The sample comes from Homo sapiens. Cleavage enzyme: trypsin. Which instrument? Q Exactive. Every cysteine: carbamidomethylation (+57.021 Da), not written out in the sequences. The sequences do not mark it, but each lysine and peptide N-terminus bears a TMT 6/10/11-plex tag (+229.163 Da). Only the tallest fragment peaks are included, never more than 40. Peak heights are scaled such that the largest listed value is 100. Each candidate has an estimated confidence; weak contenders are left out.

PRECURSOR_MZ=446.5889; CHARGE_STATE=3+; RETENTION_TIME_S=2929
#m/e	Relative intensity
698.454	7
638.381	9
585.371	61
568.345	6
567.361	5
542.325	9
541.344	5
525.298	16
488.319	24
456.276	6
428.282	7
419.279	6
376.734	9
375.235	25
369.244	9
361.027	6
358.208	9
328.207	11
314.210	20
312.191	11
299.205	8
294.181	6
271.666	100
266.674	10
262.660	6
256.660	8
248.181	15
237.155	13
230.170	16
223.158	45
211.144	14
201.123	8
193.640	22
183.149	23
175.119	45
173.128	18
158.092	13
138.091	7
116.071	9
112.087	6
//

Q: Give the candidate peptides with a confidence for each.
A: RSS(+79.97)IPITVR, good

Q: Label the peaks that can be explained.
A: 112.087 is immonium R-NH3; 158.092 is y1-NH3; 173.128 is internal-TV-CO; 175.119 is y1; 183.149 is internal-IP-CO; 193.640 is b1^2; 201.123 is internal-TV; 211.144 is internal-IP; 230.170 is cleaved tag; 237.155 is b2^2; 271.666 is b3-H3PO4^2; 294.181 is internal-PIT-H2O; 312.191 is internal-PIT; 328.207 is b4-H3PO4^2; 358.208 is y3-NH3; 375.235 is y3; 376.734 is b5-H3PO4^2; 456.276 is b2-NH3; 488.319 is y4; 542.325 is b3-H3PO4; 567.361 is y5-H2O; 568.345 is y5-NH3; 585.371 is y5; 698.454 is y6

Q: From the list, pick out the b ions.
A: b1 and b2.

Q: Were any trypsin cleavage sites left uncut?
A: 1: after R1.

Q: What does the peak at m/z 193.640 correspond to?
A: What appears at m/z 193.640 is b1^2, namely the first residue (R), charge 2+.